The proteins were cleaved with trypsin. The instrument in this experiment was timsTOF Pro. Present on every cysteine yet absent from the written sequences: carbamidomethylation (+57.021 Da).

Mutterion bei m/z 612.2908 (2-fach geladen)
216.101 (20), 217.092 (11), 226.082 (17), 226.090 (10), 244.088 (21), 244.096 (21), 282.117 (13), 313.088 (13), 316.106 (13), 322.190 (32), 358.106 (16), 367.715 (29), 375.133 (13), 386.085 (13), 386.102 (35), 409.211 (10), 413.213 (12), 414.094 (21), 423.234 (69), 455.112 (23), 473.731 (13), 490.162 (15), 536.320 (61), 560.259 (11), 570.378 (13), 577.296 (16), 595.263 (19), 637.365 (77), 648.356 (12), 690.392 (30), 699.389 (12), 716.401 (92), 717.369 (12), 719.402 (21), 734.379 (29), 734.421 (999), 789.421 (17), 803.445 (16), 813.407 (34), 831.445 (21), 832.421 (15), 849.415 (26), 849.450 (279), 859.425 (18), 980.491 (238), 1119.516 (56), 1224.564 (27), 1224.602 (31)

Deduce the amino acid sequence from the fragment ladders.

In neutral form, the 2+ precursor at m/z 612.2908 has a mass of 1222.567 Da.

y ladder (C-terminus first), start = water + proton (19.018):
y2 322.190: +303.172 = a gap that may be F + R (this step gives no order)
y3 423.234: +101.044 = T
y4 536.320: +113.086 = L/I
y5 637.365: +101.045 = T
y6 734.421: +97.056 = P
y7 849.450: +115.029 = D
y8 980.491: +131.041 = M
Subtracting the last y ion from MH+: 243.08 = a gap that may be D + Q, or E + N, or G + W (this step gives no order)

Reading from the N-terminal end, the b series starts at a proton (1.007):
b2 244.096: +243.089 = a gap that may be D + Q, or E + N, or G + W (this step gives no order)
b3 375.133: +131.037 = M
b4 490.162: +115.029 = D

Sequence with mass gaps: {243.089}MDPTLT{303.172}. Mass does not tell L from I, so L stands for either.

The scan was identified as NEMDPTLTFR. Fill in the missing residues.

NE weighs 243.086, for the gap of 243.089.
FR weighs 303.170, for the gap of 303.172.
Whole peptide: calculated 1222.565 Da, measured 1222.567.

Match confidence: 99%
Peaks accounted for: 216.10 -> a2+; 226.08 -> b2-H2O+; 244.10 -> b2+; 322.19 -> y2+; 358.11 -> b3-NH3+; 367.72 -> y6++; 375.13 -> b3+; 423.23 -> y3+; 490.16 -> b4+; 536.32 -> y4+; 637.37 -> y5+; 716.40 -> y6-H2O+; 734.42 -> y6+; 831.45 -> y7-H2O+; 832.42 -> y7-NH3+; 849.45 -> y7+; 980.49 -> y8+